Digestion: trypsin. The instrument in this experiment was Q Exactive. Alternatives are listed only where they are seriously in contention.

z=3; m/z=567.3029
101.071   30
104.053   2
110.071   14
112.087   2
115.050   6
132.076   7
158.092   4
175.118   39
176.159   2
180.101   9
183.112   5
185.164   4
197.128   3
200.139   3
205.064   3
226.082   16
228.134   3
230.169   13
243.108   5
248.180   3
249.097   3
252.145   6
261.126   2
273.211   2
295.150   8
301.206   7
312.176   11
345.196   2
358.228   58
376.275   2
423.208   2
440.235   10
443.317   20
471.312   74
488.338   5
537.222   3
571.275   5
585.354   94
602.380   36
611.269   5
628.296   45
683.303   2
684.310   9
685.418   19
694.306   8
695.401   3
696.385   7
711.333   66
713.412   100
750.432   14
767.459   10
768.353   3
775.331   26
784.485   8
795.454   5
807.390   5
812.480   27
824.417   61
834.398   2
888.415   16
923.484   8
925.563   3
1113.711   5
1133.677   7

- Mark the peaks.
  {"101.07": "immonium Q", "104.05": "immonium M", "110.07": "immonium H", "112.09": "immonium R-NH3", "158.09": "y1-NH3", "175.12": "y1", "200.14": "int LN-CO", "205.06": "int M[+15.9949]G", "228.13": "int LN", "230.17": "whole tag", "243.11": "int NQ", "261.13": "int IM[+15.9949]", "273.21": "a1", "295.15": "y2-NH3", "301.21": "b1", "312.18": "y2", "358.23": "b2", "423.21": "y3-NH3", "440.24": "y3", "443.32": "a3", "471.31": "b3", "571.28": "y4", "585.35": "b4", "611.27": "y5-NH3", "628.30": "y5", "685.42": "a5", "695.40": "b5-H2O", "696.39": "b5-NH3", "711.33": "y6-CH4SO", "713.41": "b5", "775.33": "y6", "784.49": "a6", "795.45": "b6-NH3", "812.48": "b6", "824.42": "y7-CH4SO", "888.42": "y7", "923.48": "y8-CH4SO", "925.56": "b7"}

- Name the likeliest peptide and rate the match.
  [+229.1629]-AGLNQVIM[+15.9949]GMQHR (confidence 99%)

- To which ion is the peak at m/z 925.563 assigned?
  The signal at m/z 925.563 corresponds to b7, namely the first 7 residues (AGLNQVI), charge 1+.

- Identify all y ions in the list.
  y1, y2, y3, y4, y5, y6 and y7.

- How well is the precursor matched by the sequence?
  The expected m/z is 567.3026, making the error +0.5 ppm.

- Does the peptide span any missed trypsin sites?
  Zero missed sites.